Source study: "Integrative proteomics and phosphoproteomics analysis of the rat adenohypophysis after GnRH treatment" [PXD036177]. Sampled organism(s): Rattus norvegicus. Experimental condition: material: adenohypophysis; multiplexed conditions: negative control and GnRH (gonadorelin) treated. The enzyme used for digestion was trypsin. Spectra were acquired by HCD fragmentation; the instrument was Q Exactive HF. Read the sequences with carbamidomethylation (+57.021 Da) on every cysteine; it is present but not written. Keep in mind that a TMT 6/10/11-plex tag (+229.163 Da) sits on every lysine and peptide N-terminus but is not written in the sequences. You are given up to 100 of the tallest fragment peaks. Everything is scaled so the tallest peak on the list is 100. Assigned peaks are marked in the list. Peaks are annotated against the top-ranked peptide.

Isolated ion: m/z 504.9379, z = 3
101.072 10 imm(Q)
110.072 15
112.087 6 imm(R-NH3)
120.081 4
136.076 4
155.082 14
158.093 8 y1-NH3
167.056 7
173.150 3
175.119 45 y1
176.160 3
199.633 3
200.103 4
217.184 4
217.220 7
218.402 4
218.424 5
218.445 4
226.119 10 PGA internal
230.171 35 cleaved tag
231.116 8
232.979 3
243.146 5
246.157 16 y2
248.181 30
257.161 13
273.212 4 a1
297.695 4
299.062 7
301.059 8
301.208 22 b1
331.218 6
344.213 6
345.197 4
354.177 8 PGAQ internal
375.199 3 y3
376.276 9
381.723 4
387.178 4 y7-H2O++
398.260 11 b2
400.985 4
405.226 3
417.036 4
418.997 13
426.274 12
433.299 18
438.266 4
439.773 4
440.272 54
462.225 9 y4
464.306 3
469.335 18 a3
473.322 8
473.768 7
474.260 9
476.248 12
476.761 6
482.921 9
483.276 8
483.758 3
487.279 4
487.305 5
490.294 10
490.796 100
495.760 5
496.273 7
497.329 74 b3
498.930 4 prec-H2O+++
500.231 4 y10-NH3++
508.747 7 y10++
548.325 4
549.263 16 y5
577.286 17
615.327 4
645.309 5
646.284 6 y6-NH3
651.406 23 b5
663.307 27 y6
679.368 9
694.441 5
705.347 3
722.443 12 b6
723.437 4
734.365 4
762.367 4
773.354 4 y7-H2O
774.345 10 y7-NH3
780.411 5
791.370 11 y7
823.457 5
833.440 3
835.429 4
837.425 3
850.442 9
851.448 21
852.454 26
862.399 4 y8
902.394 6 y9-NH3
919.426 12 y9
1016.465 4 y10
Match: APVPGAQNSSEAR [secure]
Modifications: only the fixed ones | Chemical formula: C60[13C]4H106N19[15N]O22 | Calculated mass: 1511.7895 Da | Bond coverage: 12 of 12 | Species: Rattus norvegicus | Order not shown by the fragments: none